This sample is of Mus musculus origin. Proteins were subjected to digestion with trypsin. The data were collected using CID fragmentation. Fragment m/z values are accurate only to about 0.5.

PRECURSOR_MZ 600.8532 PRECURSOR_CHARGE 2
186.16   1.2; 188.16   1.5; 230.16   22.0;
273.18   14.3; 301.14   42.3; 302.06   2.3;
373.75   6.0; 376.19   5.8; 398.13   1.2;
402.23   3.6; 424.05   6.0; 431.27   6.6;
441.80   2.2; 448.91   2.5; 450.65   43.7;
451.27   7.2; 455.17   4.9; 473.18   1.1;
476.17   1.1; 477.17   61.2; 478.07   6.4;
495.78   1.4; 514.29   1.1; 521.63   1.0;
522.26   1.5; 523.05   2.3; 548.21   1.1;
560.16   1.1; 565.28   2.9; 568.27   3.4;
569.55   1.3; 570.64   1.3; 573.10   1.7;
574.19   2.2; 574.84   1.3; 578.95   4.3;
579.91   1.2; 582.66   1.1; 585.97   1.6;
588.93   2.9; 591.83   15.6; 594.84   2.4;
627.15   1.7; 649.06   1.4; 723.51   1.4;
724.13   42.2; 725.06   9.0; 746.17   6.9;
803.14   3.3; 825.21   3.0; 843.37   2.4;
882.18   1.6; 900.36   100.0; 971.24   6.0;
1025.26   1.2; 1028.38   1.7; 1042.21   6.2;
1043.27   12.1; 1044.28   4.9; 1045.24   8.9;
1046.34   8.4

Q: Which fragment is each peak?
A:
- y1 +K(+229.16), 376.19
- y2 +T, 477.17
- y5 +PGD, 746.17
- y5 2+, 373.75
- y6 2+ +G, 402.23
- y7 +P, 900.36
- y7 2+, 450.65
- b1 +(+229.16)-A, 301.14
- b3 +PG, 455.17
- b6 +PGD, 724.13
- b7 +T, 825.21
- y3-H2O, 574.19
- a1, 273.18
- prec-H2O 2+, 591.83
- y2 13C, 478.07
- b6 13C, 725.06

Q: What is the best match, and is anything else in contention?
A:
1) (+229.16)-APGPGDTK(+229.16) (prob. 99%)

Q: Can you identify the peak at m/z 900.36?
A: The peak at m/z 900.36 is y7: the last 7 residues (PGPGDTK), charge 1+.

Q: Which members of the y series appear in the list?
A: y1, y2, y5, y6 and y7.

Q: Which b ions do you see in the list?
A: b1, b3, b6 and b7.